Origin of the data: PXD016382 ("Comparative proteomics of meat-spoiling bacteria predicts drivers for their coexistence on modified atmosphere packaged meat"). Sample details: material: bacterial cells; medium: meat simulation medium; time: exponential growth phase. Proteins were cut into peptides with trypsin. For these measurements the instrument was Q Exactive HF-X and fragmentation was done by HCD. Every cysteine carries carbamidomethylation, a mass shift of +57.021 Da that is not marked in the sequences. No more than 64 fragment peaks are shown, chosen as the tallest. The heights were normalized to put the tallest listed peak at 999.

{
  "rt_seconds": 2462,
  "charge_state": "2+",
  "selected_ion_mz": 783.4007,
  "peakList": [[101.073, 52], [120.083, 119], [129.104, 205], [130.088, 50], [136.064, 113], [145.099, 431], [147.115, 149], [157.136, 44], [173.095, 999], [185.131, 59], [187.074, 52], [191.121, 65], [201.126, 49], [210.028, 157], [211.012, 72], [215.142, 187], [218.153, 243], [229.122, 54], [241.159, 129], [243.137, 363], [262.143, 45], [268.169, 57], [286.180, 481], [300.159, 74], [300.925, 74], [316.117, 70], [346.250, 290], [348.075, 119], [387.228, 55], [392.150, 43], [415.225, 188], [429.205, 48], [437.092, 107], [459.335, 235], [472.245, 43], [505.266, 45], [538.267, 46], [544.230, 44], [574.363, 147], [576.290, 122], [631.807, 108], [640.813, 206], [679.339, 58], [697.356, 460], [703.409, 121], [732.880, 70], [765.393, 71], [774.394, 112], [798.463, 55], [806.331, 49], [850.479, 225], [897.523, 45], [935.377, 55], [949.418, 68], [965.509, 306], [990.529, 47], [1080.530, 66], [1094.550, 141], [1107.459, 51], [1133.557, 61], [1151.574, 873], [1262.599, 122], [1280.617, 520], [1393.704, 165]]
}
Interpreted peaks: 120.083 -> immonium F; 129.104 -> y1-H2O; 130.088 -> y1-NH3; 145.099 -> a2; 147.115 -> y1; 157.136 -> AL-CO internal; 173.095 -> b2; 185.131 -> AL internal; 187.074 -> EG internal; 201.126 -> y2-NH3; 215.142 -> LE-CO internal; 218.153 -> y2; 229.122 -> DI internal; 243.137 -> LE internal; 268.169 -> b3-H2O; 286.180 -> b3; 300.159 -> LEG internal; 316.117 -> EGE internal; 346.250 -> y3; 387.228 -> a4; 392.150 -> EDF internal; 415.225 -> b4; 429.205 -> LEGE internal; 459.335 -> y4; 472.245 -> b5; 574.363 -> y5; 576.290 -> y10++; 631.807 -> y11-H2O++; 640.813 -> y11++; 697.356 -> y12++; 703.409 -> y6; 732.880 -> y13++; 774.394 -> prec-H2O++; 850.479 -> y7; 965.509 -> y8; 1094.550 -> y9; 1107.459 -> b10; 1133.557 -> y10-H2O; 1151.574 -> y10; 1262.599 -> y11-H2O; 1280.617 -> y11; 1393.704 -> y12
Matches: {"TALEGEDFEDIKAK": "99%"}
Modified residues: none
Calculated mass: 1564.7621 Da
Precursor mass error: +15.8 ppm
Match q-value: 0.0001
From protein: Chaperone protein DnaK (dnaK, A0A1D2KP24)